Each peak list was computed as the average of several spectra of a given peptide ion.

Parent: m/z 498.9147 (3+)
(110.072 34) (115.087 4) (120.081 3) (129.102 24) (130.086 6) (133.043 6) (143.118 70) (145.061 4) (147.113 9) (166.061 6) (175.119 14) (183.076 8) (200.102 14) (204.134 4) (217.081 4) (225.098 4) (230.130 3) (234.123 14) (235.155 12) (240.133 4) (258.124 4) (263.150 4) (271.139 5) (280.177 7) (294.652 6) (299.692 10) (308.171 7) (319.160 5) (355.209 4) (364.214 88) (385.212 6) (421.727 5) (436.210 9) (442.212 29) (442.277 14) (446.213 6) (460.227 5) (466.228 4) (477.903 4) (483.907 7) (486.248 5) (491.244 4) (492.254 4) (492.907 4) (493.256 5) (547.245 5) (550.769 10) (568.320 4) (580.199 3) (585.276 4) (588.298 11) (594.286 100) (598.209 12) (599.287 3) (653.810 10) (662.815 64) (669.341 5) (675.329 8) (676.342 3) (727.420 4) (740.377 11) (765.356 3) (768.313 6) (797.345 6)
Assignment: (cam)-IHSEEDERPIGR 90% or IH(cam)SEEDERPIGR 5%
Too few site-determining ions to place the modification firmly.
Modified residues: carbamidomethylation on the N-terminus
Elemental formula: C61H99N21O23
Intensity explained: 64%
Protein match: DNA-directed RNA polymerase subunit alpha (rpoA, P0A7Z4)
Position in protein: 159-170
Peaks accounted for for the leading candidate: 110.072 is Imm-H, 143.118 is a1, 175.119 is y1, 217.081 is int(SE), 225.098 is int(HS), 280.177 is a2, 299.692 is y5(2+), 308.171 is b2, 355.209 is y6-H2O(2+), 364.214 is y6(2+), 421.727 is y7(2+), 442.212 is y11(3+), 442.277 is y4, 486.248 is y8(2+), 492.907 is precursor-H2O(3+), 550.769 is y9(2+), 585.276 is y10-H2O(2+), 594.286 is y10(2+), 653.810 is y11-H2O(2+), 662.815 is y11(2+), 727.420 is y6, 768.313 is b6

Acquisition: Sample origin: Escherichia coli. Fragmentation method: HCD.